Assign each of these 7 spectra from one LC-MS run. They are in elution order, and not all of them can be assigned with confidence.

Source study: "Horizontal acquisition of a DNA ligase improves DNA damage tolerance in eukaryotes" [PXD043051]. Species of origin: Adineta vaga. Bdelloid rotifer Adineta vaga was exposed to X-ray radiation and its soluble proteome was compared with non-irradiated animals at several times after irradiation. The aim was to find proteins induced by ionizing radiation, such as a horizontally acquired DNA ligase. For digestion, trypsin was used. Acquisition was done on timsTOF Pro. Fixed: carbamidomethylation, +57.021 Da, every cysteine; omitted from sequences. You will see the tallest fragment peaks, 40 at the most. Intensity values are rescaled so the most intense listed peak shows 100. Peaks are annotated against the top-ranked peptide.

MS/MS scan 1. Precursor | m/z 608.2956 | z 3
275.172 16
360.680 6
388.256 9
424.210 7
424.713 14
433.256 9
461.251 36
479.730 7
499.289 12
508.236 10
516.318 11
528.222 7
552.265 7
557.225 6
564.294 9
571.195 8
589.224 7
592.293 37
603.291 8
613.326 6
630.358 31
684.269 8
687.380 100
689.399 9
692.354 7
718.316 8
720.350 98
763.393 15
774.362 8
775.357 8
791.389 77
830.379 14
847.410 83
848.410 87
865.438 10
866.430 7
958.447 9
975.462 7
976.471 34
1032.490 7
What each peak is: 275.172 is y3 +GAK, 388.256 is y4 +I, 516.318 is y5 +Q, 630.358 is y6 +N, 687.380 is y7 +G, 847.410 is y8 +C, 424.210 is y8 2+, 975.462 is y9 +Q, 1032.490 is y10 +G, 552.265 is y11 2+ +A, 461.251 is b4, 592.293 is b5 +M, 720.350 is b6 +Q, 360.680 is b6 2+, 791.389 is b7 +A, 848.410 is b8 +G, 424.713 is b8 2+, 976.471 is b9 +Q, 718.316 is b13 2+, 499.289 is y5-NH3, 613.326 is y6-NH3, 830.379 is y8-NH3, 508.236 is y10-NH3 2+, 774.362 is b7-NH3, 479.730 is b9-H2O 2+, 433.256 is a4, 564.294 is a5, 692.354 is a6, 763.393 is a7
Leading candidate: [Glu->pyro-Glu]-EIVHMQAGQCGNQIGAK
Chance of being right: 75%
Close rivals: none found

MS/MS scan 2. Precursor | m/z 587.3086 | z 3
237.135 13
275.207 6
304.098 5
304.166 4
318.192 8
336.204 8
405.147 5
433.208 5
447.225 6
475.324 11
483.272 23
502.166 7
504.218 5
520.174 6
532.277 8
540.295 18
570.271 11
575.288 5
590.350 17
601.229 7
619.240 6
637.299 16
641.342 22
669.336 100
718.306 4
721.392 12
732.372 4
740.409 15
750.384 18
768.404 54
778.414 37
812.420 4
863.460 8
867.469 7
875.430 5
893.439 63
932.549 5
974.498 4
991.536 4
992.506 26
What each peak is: 275.207 is y2 +KK, 475.324 is y4 +TV, 590.350 is y5 +D, 721.392 is y6 +M, 778.414 is y7 +G, 893.439 is y8 +D, 447.225 is y8 2+, 992.506 is y9 +V, 237.135 is b2 +HV, 336.204 is b3 +V, 483.272 is b4 +F, 540.295 is b5 +G, 669.336 is b6 +E, 768.404 is b7 +V, 867.469 is b8 +V, 875.430 is y8-H2O, 974.498 is y9-H2O, 318.192 is b3-H2O, 641.342 is a6, 740.409 is a7, 304.098 is int. DGM, 304.166 is int. VFG, 405.147 is int. GMDT, 433.208 is int. VFGE
Leading candidate: HVVFGEVVDGMDTVKK
Chance of being right: 75%
Close rivals: none found

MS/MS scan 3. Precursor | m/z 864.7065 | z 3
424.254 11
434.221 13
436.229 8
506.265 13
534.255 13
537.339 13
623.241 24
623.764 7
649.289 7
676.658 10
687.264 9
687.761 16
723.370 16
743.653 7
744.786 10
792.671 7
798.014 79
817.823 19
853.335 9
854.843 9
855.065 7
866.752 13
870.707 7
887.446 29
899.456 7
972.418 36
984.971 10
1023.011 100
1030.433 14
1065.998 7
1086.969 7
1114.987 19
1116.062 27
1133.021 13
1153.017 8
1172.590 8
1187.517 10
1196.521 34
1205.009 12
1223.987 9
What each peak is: 434.221 is y4, 887.446 is y8, 972.418 is y19 2+, 1114.987 is y22 2+ +GLD, 743.653 is y22 3+, 1196.521 is y23 2+ +Y, 798.014 is y23 3+, 534.255 is b5, 649.289 is b6 +D, 1187.517 is y23-H2O 2+
Leading candidate: AEYGLDATNVGDEGGFAPNIESAEK + a calcium ion in place of two protons (+37.947 Da) (site open)
Chance of being right: 40%
Close rivals: none found

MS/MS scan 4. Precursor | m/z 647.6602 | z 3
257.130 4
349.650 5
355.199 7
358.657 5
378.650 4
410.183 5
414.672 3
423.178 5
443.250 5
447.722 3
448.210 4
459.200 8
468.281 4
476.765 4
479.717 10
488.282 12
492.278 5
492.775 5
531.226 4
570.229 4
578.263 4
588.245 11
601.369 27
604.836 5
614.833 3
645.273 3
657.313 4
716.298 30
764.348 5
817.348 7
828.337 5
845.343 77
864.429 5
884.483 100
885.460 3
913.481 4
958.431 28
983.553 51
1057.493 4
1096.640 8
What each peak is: 488.282 is y4, 601.369 is y5 +L, 884.483 is y8 +DS[Dehydrated]V, 983.553 is y9 +V, 492.278 is y9 2+, 1096.640 is y10 +L, 459.200 is b4, 588.245 is b5 +E, 645.273 is b6 +G, 716.298 is b7 +A, 358.657 is b7 2+, 845.343 is b8 +E, 423.178 is b8 2+, 958.431 is b9 +L, 479.717 is b9 2+, 1057.493 is b10 +V, 604.836 is y11-NH3 2+, 570.229 is b5-H2O, 349.650 is b7-H2O 2+, 817.348 is a8, 492.775 is y9 2+ isotope
Leading candidate: GHYTEGAELVDS[Dehydrated]VLDVVR
Chance of being right: 35%
Close rivals: GHYTEGAELVD[Dehydrated]SVLDVVR, 25%; GHYTEGAEIVD[Dehydrated]SVLDVVR, 25%

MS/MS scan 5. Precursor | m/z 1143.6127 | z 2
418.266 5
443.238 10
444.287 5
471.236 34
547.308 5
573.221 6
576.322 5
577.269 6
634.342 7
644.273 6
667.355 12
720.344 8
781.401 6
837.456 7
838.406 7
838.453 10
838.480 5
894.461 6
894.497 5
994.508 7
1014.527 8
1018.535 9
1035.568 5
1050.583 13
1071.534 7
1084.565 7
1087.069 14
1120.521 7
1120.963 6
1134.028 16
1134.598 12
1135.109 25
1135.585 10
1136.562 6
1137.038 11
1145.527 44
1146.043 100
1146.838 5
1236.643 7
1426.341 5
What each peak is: 418.266 is y4, 547.308 is y5 +E, 634.342 is y6 +S, 781.401 is y7 +F, 894.497 is y8 +L, 1050.583 is y10 +GV, 1018.535 is y20 2+, 1087.069 is y21 2+ +H, 471.236 is b4, 667.355 is b6 +PV, 837.456 is b8 +GI, 1236.643 is b12, 443.238 is a4, 1134.598 is parent-H2O 2+, 1135.109 is parent-NH3 2+
Leading candidate: IHGYPVGILGNN[Deamidated]GVLFSESALK
Chance of being right: 90%
Close rivals: none found
Share of listed intensity explained: 36%
Bond coverage: 11 of 21
Residues whose order the peaks leave open: G3-Y4, P5-V6, G7-I8, L9-N12, G13-V14, S19-K22

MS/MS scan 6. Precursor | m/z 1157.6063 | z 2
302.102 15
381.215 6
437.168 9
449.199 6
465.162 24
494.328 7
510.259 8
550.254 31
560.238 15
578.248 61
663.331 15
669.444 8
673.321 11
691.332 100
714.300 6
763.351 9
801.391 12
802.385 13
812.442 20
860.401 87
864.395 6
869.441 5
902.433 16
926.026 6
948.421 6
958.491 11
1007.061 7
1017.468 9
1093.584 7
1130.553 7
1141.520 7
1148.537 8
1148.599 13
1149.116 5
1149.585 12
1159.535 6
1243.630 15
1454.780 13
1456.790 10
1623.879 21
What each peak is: 381.215 is y3 +SFK, 510.259 is y4 +E, 801.391 is y7 +PGH, 902.433 is y8 +T, 1017.468 is y9 +D, 1130.553 is y10 +I, 1243.630 is y11 +I, 1623.879 is y15, 812.442 is y15 2+
Leading candidate: EGEFIIPGLLIIDTPGHESFK via the M+2 peak
Chance of being right: 90%
Close rivals: none found
Share of listed intensity explained: 17%
Bond coverage: 8 of 20
Residues whose order the peaks leave open: E1-I6, P7-L10, P15-H17, S19-K21

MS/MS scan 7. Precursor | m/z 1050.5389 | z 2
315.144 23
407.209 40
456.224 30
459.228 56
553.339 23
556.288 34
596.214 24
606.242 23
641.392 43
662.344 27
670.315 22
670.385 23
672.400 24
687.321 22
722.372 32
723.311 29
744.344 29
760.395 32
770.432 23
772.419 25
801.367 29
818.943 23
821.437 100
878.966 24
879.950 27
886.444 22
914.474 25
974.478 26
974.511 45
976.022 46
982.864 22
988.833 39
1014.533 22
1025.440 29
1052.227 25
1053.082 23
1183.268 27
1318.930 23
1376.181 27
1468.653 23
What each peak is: no assignments
Leading candidate: no reliable match